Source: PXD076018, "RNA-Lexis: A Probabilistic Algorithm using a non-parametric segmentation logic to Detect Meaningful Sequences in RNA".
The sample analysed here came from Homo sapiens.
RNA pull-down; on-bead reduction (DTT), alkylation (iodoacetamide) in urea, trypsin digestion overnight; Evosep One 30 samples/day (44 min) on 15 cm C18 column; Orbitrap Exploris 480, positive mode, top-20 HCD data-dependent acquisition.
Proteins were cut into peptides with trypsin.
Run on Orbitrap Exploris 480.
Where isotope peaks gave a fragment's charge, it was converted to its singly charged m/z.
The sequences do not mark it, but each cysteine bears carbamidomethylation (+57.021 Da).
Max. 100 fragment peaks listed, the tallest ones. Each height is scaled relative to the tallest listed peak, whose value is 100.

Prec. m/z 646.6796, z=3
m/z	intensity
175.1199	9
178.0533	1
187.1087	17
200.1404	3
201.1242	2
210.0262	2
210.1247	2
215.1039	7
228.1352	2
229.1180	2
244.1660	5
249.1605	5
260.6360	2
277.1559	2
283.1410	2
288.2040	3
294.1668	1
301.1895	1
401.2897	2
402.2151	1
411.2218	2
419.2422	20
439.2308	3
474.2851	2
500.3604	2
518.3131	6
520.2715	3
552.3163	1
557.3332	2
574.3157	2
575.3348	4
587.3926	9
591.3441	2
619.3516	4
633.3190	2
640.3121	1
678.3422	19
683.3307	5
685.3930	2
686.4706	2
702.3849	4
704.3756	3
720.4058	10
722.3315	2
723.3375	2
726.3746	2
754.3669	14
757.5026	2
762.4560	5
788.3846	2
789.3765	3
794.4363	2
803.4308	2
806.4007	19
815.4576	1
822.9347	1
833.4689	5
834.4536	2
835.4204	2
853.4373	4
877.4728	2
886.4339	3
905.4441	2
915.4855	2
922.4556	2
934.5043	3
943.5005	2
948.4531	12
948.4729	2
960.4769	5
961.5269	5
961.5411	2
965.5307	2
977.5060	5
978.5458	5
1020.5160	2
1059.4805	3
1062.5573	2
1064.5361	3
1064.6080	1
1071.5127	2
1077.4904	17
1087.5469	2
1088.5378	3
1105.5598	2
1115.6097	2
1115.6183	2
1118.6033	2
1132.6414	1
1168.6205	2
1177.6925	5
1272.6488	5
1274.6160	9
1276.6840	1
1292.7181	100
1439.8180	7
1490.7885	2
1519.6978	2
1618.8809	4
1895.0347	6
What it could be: {"YLKDVTLQK(carb)QCVPFR": 0.90}
Precursor error: -1.2 ppm
Share of listed intensity explained: 24%
Residues whose order the peaks leave open: Y1-L2, K3-V5, T6-L7, P13-F14
Labelled peaks: 419.2422 is y3 | 806.4007 is y6 | 678.3422 is y5 | 175.1199 is y1 | 518.3131 is y4 | 249.1605 is a2 | 977.5060 is y7 | 960.4769 is y7-NH3 | 702.3849 is b6-H2O | 619.3516 is b5 | 789.3765 is y6-NH3 | 1088.5378 is y8-NH3 | 961.5411 is b8 | 277.1559 is b2 | 210.1247 is y3++ | 1105.5598 is y8 | 1115.6097 is b9-NH3 | 402.2151 is y3-NH3 | 822.9347 is y13-NH3++ | 1132.6414 is b9